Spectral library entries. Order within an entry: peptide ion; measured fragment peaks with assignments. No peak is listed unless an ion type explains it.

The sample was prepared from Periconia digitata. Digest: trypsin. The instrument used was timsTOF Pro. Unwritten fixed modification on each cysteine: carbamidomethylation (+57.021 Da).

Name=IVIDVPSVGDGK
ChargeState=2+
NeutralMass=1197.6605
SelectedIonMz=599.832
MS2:
330.17:1 y7++
376.18:1 y4
441.27:12 b4
475.24:2 y5
512.34:3 a5
540.33:8 b5
641.33:5 y7-H2O
659.33:89 y7
706.40:1 b7-H2O
758.40:25 y8
873.43:75 y9
986.51:100 y10
1085.58:3 y11
$$$$
Assignment confidence: high, 99%

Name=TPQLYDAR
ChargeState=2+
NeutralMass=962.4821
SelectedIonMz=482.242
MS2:
246.15:18 y2
299.17:2 a3
327.17:6 b3
361.18:9 y3
374.19:5 y6-H2O++
423.20:3 y7-NH3++
431.72:25 y7++
524.24:46 y4
585.31:5 b5-H2O
617.28:6 int(PQLYD)
637.32:71 y5
718.33:7 b6
747.37:10 y6-H2O
748.36:34 y6-NH3
765.38:100 y6
862.45:9 y7
$$$$
Assignment confidence: high, 99%

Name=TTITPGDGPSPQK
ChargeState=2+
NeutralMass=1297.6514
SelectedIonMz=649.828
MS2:
298.17:4 b3-H2O
316.18:3 b3
355.19:1 y3-NH3
372.22:2 y3
389.23:1 a4
399.22:5 b4-H2O
417.23:15 b4
556.31:1 y5
613.32:6 y6
686.33:1 b7
728.35:1 y7
785.37:7 y8
864.41:2 y9-H2O
882.42:100 y9
965.46:2 y10-H2O
983.47:39 y10
1096.56:15 y11
1197.60:2 y12
$$$$
Assignment confidence: high, 99%

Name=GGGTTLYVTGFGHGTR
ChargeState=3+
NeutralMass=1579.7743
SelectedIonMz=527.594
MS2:
227.11:1 y4-NH3++
273.11:5 b4
356.15:2 b5-H2O
374.16:4 b5
399.18:3 int(GFGH)
469.23:6 b6-H2O
470.24:3 y4
477.27:3 int(TLYV)
632.30:6 b7-H2O
650.31:3 b7
674.33:4 y6
724.87:4 y14-H2O++
731.35:29 y7
814.39:3 y8-H2O
832.40:100 y8
931.47:28 y9
1094.53:70 y10
1207.62:50 y11
1308.66:27 y12
$$$$
Assignment confidence: high, 99%

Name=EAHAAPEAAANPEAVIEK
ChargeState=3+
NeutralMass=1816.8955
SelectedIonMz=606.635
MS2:
257.12:2 int(AAN)
338.14:2 b3
353.66:2 b7++
384.22:2 y7-H2O++
397.20:5 int(PEAV)
409.18:5 b4
415.69:1 b9-H2O++
462.20:5 b5-H2O
480.22:21 b5
488.30:2 y4
559.34:11 y5
577.27:4 b6
639.33:3 int(PEAVIE)
670.36:9 y6-H2O
688.38:16 y6
706.31:27 b7
759.34:8 b8-H2O
767.43:3 y7-H2O
777.35:78 b8
785.43:100 y7
830.38:2 b9-H2O
848.38:72 b9
882.46:3 y8-NH3
899.48:35 y8
919.42:34 b10
953.49:3 y9-NH3
970.51:16 y9
1005.47:2 a11
1033.46:15 b11
1041.55:4 y10
1112.59:1 y11
1321.65:2 y13-NH3
$$$$
Assignment confidence: high, 99%

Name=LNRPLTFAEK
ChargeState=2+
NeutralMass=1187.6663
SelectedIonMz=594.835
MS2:
695.41:2 b6
805.44:2 y7
814.49:1 a7
842.48:4 b7
885.52:1 a8
913.52:7 b8
1014.56:2 a9
1042.56:7 b9
1188.66:100 precursor
$$$$
Assignment confidence: high, 99%